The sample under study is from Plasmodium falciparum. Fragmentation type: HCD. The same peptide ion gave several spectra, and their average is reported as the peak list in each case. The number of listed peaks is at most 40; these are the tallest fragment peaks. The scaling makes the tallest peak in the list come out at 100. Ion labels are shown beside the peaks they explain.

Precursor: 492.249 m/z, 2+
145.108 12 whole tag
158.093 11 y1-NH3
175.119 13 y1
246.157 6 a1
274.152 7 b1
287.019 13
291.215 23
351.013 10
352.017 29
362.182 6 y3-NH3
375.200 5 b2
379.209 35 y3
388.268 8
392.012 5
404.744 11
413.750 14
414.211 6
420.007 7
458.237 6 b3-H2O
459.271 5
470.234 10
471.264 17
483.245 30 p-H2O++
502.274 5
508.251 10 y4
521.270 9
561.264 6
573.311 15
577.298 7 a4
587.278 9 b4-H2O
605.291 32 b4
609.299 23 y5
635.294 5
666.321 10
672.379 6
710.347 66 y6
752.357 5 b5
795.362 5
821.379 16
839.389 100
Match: (+144.10)-ETTEFGR [almost certain, 99%]
Intensity explained: 46%